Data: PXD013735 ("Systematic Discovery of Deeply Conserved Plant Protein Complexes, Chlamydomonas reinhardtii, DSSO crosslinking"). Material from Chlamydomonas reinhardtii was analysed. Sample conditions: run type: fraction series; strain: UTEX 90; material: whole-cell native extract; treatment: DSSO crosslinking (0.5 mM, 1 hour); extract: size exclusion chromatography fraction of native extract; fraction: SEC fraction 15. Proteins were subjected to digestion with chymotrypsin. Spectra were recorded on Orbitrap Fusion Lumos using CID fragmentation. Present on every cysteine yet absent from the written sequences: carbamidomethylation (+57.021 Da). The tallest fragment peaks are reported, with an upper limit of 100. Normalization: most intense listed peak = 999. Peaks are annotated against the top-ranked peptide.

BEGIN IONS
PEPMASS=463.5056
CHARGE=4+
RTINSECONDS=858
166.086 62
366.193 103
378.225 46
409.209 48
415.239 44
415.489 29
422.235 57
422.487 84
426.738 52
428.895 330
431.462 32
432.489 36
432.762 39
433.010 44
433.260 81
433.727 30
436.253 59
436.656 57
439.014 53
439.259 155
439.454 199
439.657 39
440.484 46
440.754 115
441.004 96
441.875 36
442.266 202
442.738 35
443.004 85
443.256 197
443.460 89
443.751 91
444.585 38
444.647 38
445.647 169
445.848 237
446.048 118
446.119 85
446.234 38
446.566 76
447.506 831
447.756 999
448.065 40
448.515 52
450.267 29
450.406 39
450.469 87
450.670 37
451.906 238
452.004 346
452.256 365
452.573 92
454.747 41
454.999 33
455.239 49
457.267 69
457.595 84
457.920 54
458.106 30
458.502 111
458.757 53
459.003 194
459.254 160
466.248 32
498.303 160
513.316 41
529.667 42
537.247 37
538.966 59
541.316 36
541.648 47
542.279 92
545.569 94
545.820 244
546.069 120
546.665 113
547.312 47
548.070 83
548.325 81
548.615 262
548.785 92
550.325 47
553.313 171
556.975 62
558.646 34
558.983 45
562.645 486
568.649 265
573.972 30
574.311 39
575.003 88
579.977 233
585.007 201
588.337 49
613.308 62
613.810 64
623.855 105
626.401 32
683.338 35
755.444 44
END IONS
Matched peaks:
166.086,y(1) +F
548.785,y(9)(2+)
366.193,y(9)(3+)
613.308,y(10)(2+) +E
409.209,y(10)(3+)
451.906,y(11)(3+) +K
542.279,y(13)(3+) +RD
579.977,y(14)(3+) +L
498.303,b(4)
626.401,b(5) +K
755.444,b(6) +E
378.225,b(6)(2+)
538.966,b(13)(3+)
562.645,b(14)(3+) +A
447.506,precursor-CH4SO(4+)
459.003,precursor-H2O(4+)
459.254,precursor-NH3(4+)
447.756,precursor-CH4SO(4+) 13C
613.810,y(10)(2+) 13C
Peptide candidates:
1. ILRDKETRKNRGM[Oxidation]AF	0.99
PTMs: oxidation on M13; Calculated mass: 1849.9945 Da; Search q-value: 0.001; Species: Chlamydomonas reinhardtii; Residues the ladder does not order: R3-D4, T7-M13